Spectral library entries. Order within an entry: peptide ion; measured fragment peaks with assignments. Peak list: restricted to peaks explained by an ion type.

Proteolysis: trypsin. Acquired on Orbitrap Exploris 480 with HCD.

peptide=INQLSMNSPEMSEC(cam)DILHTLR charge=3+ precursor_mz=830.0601
133.044 61 immonium C(cam)
175.120 65 y1
211.109 17 b2-NH3
228.135 65 b2
288.205 67 y2
314.136 19 internal SPE
356.195 100 b3
389.253 47 y3
420.155 17 internal SMNS
514.279 24 y8++
526.313 61 y4
639.398 47 y5
687.836 23 y11++
752.483 39 y6
800.882 87 y13++
844.397 41 y14++
867.511 19 y7
901.418 19 y15++
1001.951 19 y17-NH3++
1010.455 28 y17++
1027.540 44 y8
1156.586 42 y9
1243.619 80 y10
1374.660 41 y11
1600.756 84 y13
Certainty: 0.99

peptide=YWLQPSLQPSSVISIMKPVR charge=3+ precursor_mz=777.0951
136.077 22 immonium Y
159.093 5 immonium W
167.083 4 internal PS-H2O
173.130 9 internal SL-CO
175.121 4 y1
185.093 13 internal PS
201.125 5 internal SL
226.120 4 internal QP
242.151 14 internal LQ
272.178 4 internal WL-CO
280.167 9 internal PSL-H2O
298.178 13 internal PSL
300.174 4 internal WL
322.157 43 a2
329.184 3 internal SLQ
350.152 80 b2
371.196 3 internal PSSV
371.241 17 y3
426.237 33 internal LQPS
428.234 4 internal WLQ
463.236 15 b3
499.338 6 y4
591.296 3 b4
608.864 3 y11++
630.379 10 y5
657.388 26 y12++
712.412 8 y13-H2O++
712.913 14 y13-H2O++ isotope
743.464 6 y6
830.497 22 y7
870.002 32 y16++
925.027 10 y17-H2O++
925.525 17 y17-NH3++
943.587 15 y8
1129.684 5 y10
1216.720 8 y11
1296.753 4 y12-NH3
1313.769 100 y12
1441.838 7 y13
1738.999 4 y16
1740.008 5 y16 isotope
Certainty: 0.99

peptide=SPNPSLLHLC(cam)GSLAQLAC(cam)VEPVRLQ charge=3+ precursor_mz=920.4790
133.044 7 immonium C(cam)
147.077 5 y1
157.098 14 a2
185.093 19 b2
200.104 10 internal AQ
212.104 19 internal PN
232.077 6 internal AC(cam)
232.113 9 internal C(cam)V-CO
242.151 5 y2-H2O
260.108 6 internal C(cam)V
299.137 7 b3
313.189 9 internal LAQ
416.264 10 y3
595.361 8 y5-NH3
612.387 90 y5
623.310 12 b12-H2O++
632.316 12 b12++
679.853 9 b13-H2O++
688.857 8 b13++
689.363 9 b13++ isotope
709.394 6 b7
715.371 6 b14-H2O++
723.421 6 y6-H2O
724.374 18 b14++
741.431 70 y6
779.897 10 b15-NH3++
788.407 28 b15++
840.500 48 y7
844.948 8 b16++
845.451 10 b16++ isotope
959.537 9 b9
1000.531 92 y8
1054.545 5 y9-NH3
1071.569 100 y9
1119.566 7 b10
1120.571 7 b10 isotope
1166.641 6 y10-H2O
1176.590 5 b11
1184.653 38 y10
1231.164 5 y22++
1245.613 5 b12-H2O
1263.630 10 b12
1295.686 6 y11-NH3
1312.713 16 y11
1376.710 9 b13
1383.751 11 y12
1447.744 23 b14
1575.806 13 b15
Certainty: 0.99